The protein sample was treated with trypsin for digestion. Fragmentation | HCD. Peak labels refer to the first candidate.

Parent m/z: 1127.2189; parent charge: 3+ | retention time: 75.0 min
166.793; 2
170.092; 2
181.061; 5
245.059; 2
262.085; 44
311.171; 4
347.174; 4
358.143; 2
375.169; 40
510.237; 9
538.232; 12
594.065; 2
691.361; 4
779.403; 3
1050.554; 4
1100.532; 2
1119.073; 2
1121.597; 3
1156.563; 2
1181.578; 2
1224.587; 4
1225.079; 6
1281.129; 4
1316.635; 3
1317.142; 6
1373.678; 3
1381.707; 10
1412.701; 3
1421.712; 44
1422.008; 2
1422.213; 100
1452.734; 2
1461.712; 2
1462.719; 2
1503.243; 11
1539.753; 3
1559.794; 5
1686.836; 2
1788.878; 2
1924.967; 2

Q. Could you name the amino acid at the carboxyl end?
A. Arginine (R).

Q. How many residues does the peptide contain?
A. It has 29 residues.

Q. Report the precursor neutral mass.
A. 3378.635 Da [(m/z − 1.00728) × 3].

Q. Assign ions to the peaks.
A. [(245.059, "b2-NH3"), (262.085, "b2"), (311.171, "b3-CH4SO"), (347.174, "a3"), (358.143, "b3-NH3"), (375.169, "b3"), (510.237, "a4"), (538.232, "b4"), (691.361, "y12²⁺"), (779.403, "y6"), (1050.554, "y9"), (1121.597, "y10"), (1156.563, "b20-H2O²⁺"), (1224.587, "y21²⁺"), (1225.079, "y21²⁺ M+1"), (1281.129, "y22²⁺"), (1316.635, "y23²⁺"), (1317.142, "y23²⁺ M+1"), (1381.707, "y12"), (1412.701, "y25-H2O²⁺"), (1421.712, "y25²⁺"), (1422.213, "y25²⁺ M+1"), (1452.734, "y13"), (1503.243, "y26²⁺"), (1539.753, "y14"), (1559.794, "y27²⁺"), (1686.836, "y15"), (1924.967, "y17")]

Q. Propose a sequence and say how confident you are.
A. NM[Oxidation]LYPLALSYIC[Carbamidomethyl]HTFSAPYASLASELFQR, near certain, 99%